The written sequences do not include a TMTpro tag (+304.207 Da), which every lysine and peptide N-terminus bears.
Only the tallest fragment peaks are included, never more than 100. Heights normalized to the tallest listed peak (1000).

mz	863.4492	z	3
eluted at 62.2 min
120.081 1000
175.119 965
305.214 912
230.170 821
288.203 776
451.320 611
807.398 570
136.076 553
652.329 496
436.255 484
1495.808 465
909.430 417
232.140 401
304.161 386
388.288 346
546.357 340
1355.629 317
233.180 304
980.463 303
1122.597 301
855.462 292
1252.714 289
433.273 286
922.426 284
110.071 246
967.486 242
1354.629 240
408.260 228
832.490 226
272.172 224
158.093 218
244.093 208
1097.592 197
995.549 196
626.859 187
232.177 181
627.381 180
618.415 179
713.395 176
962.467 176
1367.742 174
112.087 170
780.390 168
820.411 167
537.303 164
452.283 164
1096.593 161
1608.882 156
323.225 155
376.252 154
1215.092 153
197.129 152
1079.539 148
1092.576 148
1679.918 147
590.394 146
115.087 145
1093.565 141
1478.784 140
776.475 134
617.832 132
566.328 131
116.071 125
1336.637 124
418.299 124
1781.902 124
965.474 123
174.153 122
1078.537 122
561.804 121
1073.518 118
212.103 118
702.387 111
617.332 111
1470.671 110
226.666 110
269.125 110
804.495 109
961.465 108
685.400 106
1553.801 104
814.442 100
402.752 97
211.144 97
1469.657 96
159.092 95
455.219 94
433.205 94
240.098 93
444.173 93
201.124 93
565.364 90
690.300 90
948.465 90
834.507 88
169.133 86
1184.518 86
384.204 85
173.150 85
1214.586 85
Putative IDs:
1. MTDQEAIQDLW(diox)QWRK | 75%
2. MTDQEAIQDLWQW(diox)RK | 10%
Same sequence; the site is what is uncertain.
From protein: Nucleophosmin (NPM1, P06748)
Residues: 278-292
Peak annotations for the first candidate: cleaved tag = 305.214, y(1) = 451.320, b(3) = 652.329, b(1) = 436.255, y(8) = 1495.808, b(5) = 909.430, b(6) = 980.463, y(5)-NH3 = 1122.597, y(6) = 1252.714, a(1) = 408.260, y(6)(2+) = 626.859, y(7) = 1367.742, imm(R-NH3) = 112.087, b(4) = 780.390, b(2) = 537.303, y(9) = 1608.882, y(10) = 1679.918, y(2)-NH3 = 590.394, y(8)-NH3 = 1478.784, y(3)-NH3 = 776.475, b(9) = 1336.637, y(5)-NH3(2+) = 561.804, imm(W) = 159.092, internal DQEA = 444.173

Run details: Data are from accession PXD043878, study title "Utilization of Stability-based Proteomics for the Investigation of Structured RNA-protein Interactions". The biological material was derived from Homo sapiens. Experimental condition: strain: LNCaP; material: nuclear lysate. The digestion used trypsin. Which instrument and fragmentation? Orbitrap Exploris 480 and HCD.